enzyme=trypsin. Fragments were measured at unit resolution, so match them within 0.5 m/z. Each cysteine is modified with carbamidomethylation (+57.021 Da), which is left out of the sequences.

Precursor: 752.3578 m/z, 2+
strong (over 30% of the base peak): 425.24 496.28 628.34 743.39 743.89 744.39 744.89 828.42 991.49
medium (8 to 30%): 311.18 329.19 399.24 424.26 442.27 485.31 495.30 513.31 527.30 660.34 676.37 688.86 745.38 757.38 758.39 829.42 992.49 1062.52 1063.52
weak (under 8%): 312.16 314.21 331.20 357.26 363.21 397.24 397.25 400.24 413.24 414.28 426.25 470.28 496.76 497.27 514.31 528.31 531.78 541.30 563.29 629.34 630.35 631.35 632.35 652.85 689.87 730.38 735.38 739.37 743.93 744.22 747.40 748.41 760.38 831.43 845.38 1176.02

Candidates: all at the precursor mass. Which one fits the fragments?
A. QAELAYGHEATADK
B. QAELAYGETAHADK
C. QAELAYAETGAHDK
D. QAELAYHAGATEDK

C fits best. Ion matches (b and y): 12 for A, 14 for B, 18 for C and 13 for D.

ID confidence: firm, 99%
Explained peaks:
- b3-H2O, 311.18
- b3, 329.19
- y3, 399.24
- y3 isotope, 400.24
- a4, 414.28
- b4-H2O, 424.26
- b4-NH3, 425.24
- b4-NH3 isotope, 426.25
- b4, 442.27
- y4, 470.28
- a5, 485.31
- b5-H2O, 495.30
- b5-NH3 or y9^2, 496.28
- b5, 513.31
- b5 isotope, 514.31
- y5, 527.30
- y5 isotope, 528.31
- y10^2, 531.78
- y6, 628.34
- y6 isotope, 629.34
- y12^2, 652.85
- b6, 676.37
- b7-NH3, 730.38
- y7-H2O, 739.37
- precursor-H2O^2, 743.39
- b7, 747.40
- y7, 757.38
- y7 isotope, 758.39
- y8, 828.42
- y8 isotope, 829.42
- y9, 991.49
- y9 isotope, 992.49
- y10, 1062.52
- y10 isotope, 1063.52